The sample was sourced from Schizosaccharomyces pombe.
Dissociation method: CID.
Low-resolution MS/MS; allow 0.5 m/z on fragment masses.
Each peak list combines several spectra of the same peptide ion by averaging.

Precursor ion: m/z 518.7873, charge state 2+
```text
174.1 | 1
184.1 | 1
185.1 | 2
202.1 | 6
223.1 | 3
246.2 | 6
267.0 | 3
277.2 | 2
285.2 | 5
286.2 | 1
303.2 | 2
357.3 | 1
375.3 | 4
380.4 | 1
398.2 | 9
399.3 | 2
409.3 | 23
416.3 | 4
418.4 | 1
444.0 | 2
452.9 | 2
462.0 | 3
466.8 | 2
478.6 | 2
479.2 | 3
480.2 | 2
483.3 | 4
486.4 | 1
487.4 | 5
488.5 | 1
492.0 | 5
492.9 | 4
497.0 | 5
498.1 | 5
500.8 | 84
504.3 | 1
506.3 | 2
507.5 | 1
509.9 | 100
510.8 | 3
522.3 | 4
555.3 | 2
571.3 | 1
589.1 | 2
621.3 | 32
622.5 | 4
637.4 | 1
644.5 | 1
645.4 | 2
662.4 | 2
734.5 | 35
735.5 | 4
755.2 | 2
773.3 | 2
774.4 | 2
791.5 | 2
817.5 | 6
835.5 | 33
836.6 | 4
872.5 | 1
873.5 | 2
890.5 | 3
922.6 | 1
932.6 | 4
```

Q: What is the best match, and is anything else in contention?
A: NSTLVFEVK
Confidence in the match: near certain
Other contenders: none

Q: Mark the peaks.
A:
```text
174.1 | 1 ?
184.1 | 1 ?
185.1 | 2 ?
202.1 | 6 b2
223.1 | 3 ?
246.2 | 6 y2
267.0 | 3 ?
277.2 | 2 ?
285.2 | 5 b3-H2O
286.2 | 1 ?
303.2 | 2 b3
357.3 | 1 ?
375.3 | 4 y3
380.4 | 1 ?
398.2 | 9 b4-H2O
399.3 | 2 ?
409.3 | 23 y7-H2O^2+
416.3 | 4 b4
418.4 | 1 ?
444.0 | 2 ?
452.9 | 2 ?
462.0 | 3 ?
466.8 | 2 ?
478.6 | 2 ?
479.2 | 3 ?
480.2 | 2 ?
483.3 | 4 ?
486.4 | 1 ?
487.4 | 5 a5
488.5 | 1 ?
492.0 | 5 ?
492.9 | 4 ?
497.0 | 5 ?
498.1 | 5 ?
500.8 | 84 ?
504.3 | 1 ?
506.3 | 2 ?
507.5 | 1 ?
509.9 | 100 precursor-H2O^2+
510.8 | 3 ?
522.3 | 4 y4
555.3 | 2 ?
571.3 | 1 ?
589.1 | 2 ?
621.3 | 32 y5
622.5 | 4 ?
637.4 | 1 ?
644.5 | 1 ?
645.4 | 2 ?
662.4 | 2 b6
734.5 | 35 y6
735.5 | 4 y6 isotope
755.2 | 2 ?
773.3 | 2 b7-H2O
774.4 | 2 ?
791.5 | 2 ?
817.5 | 6 y7-H2O
835.5 | 33 y7
836.6 | 4 y7 isotope
872.5 | 1 ?
873.5 | 2 b8-NH3
890.5 | 3 b8
922.6 | 1 ?
932.6 | 4 ?
```

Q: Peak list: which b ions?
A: b2, b3, b4, b6 and b8.

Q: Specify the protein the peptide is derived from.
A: FK506-binding protein 39 kDa (fkbp39, O74191), residues 348 to 356.

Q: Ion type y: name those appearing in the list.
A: y2, y3, y4, y5, y6 and y7.